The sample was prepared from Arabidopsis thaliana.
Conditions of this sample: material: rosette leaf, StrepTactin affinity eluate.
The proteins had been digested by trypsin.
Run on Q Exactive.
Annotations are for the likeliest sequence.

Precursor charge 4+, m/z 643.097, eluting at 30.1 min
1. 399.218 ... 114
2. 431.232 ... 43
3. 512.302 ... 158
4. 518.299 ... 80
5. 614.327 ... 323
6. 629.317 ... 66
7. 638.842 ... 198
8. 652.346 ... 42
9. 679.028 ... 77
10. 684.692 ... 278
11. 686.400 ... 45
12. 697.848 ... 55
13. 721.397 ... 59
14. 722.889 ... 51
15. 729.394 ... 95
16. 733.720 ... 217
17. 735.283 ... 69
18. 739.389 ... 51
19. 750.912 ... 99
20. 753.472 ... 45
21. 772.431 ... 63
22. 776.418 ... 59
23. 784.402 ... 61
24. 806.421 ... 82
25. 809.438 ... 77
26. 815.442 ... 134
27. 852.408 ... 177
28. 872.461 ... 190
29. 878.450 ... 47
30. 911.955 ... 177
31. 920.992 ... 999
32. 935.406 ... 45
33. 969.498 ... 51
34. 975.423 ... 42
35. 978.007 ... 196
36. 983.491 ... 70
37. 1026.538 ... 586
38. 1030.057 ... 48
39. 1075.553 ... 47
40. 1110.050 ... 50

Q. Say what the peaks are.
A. 920.992 is y15++; 1026.538 is y17++; 614.327 is y15+++; 684.692 is y17+++; 733.720 is y18+++; 638.842 is parent-NH3++++; 978.007 is y16++; 872.461 is y14++; 852.408 is b14++; 512.302 is y4+; 815.442 is y13++; 399.218 is y3+; 750.912 is y12++; 729.394 is b6+; 806.421 is y13-H2O++; 518.299 is b4+; 969.498 is y16-NH3++; 753.472 is y6+; 686.400 is y11++; 652.346 is y16+++

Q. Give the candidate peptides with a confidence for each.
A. KIEFPNPNEESRFDILKIHSR
ID confidence: 99%

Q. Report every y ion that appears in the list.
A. y3, y4, y6, y11, y12, y13, y14, y15, y16, y17 and y18.

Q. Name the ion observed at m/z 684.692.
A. Peak m/z 684.692 -> y17+++: the last 17 residues (PNPNEESRFDILKIHSR), charge 3+.